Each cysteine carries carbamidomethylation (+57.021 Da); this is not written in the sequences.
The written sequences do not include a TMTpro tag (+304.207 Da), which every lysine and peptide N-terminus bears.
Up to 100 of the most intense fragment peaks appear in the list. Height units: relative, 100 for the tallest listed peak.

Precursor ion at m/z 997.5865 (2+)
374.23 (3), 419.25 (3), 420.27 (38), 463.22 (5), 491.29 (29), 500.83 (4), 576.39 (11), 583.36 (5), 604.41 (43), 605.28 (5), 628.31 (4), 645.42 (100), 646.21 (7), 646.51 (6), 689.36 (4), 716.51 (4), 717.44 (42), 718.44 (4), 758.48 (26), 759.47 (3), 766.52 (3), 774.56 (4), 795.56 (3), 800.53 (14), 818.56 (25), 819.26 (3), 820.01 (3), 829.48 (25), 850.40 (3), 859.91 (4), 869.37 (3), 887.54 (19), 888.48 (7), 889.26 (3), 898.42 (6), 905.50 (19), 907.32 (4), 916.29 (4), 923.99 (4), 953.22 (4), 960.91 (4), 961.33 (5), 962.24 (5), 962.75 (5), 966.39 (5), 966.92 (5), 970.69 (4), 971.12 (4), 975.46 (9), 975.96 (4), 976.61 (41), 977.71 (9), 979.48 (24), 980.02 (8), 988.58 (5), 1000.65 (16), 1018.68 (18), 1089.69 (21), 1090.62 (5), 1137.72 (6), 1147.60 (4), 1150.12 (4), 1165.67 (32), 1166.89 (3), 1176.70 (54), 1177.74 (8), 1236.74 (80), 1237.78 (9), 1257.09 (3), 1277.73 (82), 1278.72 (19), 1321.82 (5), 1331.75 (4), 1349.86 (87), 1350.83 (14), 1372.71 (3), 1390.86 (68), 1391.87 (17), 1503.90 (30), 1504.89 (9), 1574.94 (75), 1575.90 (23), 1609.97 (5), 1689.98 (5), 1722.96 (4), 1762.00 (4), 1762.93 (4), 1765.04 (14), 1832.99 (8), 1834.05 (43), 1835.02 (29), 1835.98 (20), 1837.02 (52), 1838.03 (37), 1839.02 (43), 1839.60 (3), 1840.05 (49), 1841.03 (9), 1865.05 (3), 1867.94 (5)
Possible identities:
- DALLTSLFALPYLPR (99%)
Molecular formula: C89[13C]7H153N19[15N]2O24; Matched intensity: 69%; Cleavages seen: 12 of 14; Species: Streptomyces formicae; Neutral mass: 1993.158 Da
Peak identities:
b1	420.27
a2	463.22
b2	491.29
a3	576.39
b3	604.41
b3 isotope	605.28
y5-NH3	628.31
y5	645.42
b4	717.44
b4 isotope	718.44
y6	758.48
y6 isotope	759.47
b5-H2O	800.53
b5	818.56
y7	829.48
b6-H2O	887.54
b6	905.50
y8	976.61
y8 isotope	977.71
p-H2O++	988.58
b7-H2O	1000.65
b7	1018.68
y9	1089.69
y9 isotope	1090.62
a8	1137.72
b8-H2O	1147.60
b8	1165.67
y10	1176.70
y10 isotope	1177.74
b9	1236.74
b9 isotope	1237.78
y11	1277.73
y11 isotope	1278.72
a10	1321.82
b10-H2O	1331.75
b10	1349.86
b10 isotope	1350.83
y12	1390.86
y12 isotope	1391.87
y13	1503.90
y13 isotope	1504.89
y14	1574.94
y14 isotope	1575.90
b12	1609.97
b13	1722.96

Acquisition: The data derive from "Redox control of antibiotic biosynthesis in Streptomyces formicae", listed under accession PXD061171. Species: Streptomyces formicae. Experimental condition: material: whole-cell biomass; medium: SFM agar; time: 5 days growth. Protein digestion was performed with trypsin. Run on Orbitrap Eclipse, fragmented with CID. Fragments were measured at unit resolution, so match them within 0.5 m/z.